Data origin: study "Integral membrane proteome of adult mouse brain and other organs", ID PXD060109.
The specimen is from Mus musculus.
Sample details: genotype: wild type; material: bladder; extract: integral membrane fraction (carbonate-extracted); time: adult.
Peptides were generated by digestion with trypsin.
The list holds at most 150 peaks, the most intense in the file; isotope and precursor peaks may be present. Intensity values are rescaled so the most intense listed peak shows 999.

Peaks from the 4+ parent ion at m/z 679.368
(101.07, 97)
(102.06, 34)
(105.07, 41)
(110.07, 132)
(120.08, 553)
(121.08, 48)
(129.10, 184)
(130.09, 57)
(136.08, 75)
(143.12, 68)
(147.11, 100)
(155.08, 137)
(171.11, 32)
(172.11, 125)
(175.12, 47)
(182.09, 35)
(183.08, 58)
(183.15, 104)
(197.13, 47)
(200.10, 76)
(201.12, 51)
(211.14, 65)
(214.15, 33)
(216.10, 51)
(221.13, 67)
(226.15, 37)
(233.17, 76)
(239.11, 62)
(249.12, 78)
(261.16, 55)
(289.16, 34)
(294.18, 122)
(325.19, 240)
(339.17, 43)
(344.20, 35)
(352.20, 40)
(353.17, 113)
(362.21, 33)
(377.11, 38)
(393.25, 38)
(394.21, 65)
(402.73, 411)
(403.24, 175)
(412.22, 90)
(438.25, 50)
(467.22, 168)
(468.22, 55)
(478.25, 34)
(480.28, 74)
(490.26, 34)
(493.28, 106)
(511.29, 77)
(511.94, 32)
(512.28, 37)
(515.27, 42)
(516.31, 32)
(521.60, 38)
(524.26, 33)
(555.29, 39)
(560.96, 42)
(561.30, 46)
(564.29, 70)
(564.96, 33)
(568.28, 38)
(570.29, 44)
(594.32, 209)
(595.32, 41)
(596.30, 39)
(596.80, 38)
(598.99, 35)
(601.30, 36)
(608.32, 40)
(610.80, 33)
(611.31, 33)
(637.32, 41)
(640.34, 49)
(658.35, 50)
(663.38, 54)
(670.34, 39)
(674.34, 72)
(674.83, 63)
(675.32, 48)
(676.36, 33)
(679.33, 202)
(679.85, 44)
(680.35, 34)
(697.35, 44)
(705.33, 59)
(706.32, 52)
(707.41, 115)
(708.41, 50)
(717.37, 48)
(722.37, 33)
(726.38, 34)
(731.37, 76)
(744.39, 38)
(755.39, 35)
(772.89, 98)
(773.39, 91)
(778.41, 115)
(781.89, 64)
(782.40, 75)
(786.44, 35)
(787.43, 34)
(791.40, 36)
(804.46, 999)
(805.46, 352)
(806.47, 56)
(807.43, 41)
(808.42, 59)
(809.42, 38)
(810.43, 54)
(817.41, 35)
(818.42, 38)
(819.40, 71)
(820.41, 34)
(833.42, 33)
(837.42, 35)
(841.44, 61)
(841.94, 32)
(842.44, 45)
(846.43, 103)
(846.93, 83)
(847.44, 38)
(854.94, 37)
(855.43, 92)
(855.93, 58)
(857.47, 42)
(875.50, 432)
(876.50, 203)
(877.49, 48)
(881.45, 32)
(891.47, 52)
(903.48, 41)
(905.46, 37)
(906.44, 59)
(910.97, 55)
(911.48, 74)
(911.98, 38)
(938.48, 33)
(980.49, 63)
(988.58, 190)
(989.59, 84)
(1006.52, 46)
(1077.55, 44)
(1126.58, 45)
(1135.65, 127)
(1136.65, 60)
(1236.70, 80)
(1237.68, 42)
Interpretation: QAGLDTHLSGKEQLTFLAPLNSVFK
Assignment confidence: high
Calculated mass: 2713.4439 Da | Protein match: Transforming growth factor-beta-induced protein ig-h3 (Tgfbi, P82198) | Residues: 397-421 | Precursor neutral mass: 2713.443 Da | Residues whose order the peaks leave open: Q1-A2, G3-G10, K11-L14
Explained peaks: 147.11 [y1]; 294.18 [y2]; 393.25 [y3]; 197.13 [y3^2+]; 480.28 [y4]; 594.32 [y5]; 707.41 [y6]; 804.46 [y7]; 402.73 [y7^2+]; 875.50 [y8]; 438.25 [y8^2+]; 988.58 [y9]; 1135.65 [y10]; 1236.70 [y11]; 200.10 [b2]; 980.49 [b10]; 129.10 [y1-18]; 130.09 [y1-17]; 182.09 [b2-18]; 183.08 [b2-17]; 239.11 [b3-18]; 352.20 [b4-18]; 467.22 [b5-18]; 568.28 [b6-18]; 705.33 [b7-18]; 706.32 [b7-17]; 353.17 [b7-18^2+]; 818.42 [b8-18]; 819.40 [b8-17]; 905.46 [b9-18]; 906.44 [b9-17]; 610.80 [b12-17^2+]; 674.34 [b13-18^2+]; 731.37 [b14-17^2+]; 781.89 [b15-17^2+]; 854.94 [b16-18^2+]; 855.43 [b16-17^2+]; 911.48 [b17-18^2+]; 101.07 [a1]; 172.11 [a2]; 143.12 [internal GL-28]; 171.11 [internal GL]; 183.15 [internal PL-28]; 201.12 [internal LS]; 211.14 [internal PL]; 221.13 [internal TF-28]; 233.17 [internal FL-28]; 249.12 [internal TF]; 261.16 [internal FL]; 325.19 [internal PLN]; 344.20 [internal LTF-18]; 362.21 [internal LTF]; 412.22 [internal PLNS]; 511.29 [internal PLNSV]; 658.35 [internal PLNSVF]; 102.06 [imm E]; 110.07 [imm H]; 120.08 [imm F]; 121.08 [imm F iso1]; 403.24 [y7^2+ iso1]; 611.31 [b12-17^2+ iso1]; 674.83 [b13-18^2+ iso1]; 708.41 [y6 iso1]; 782.40 [b15-17^2+ iso1]; 805.46 [y7 iso1]; 806.47 [y7 iso2]; 820.41 [b8-17 iso1]; 855.93 [b16-17^2+ iso1]; 876.50 [y8 iso1]; 911.98 [b17-18^2+ iso1]; 989.59 [y9 iso1]; 1136.65 [y10 iso1]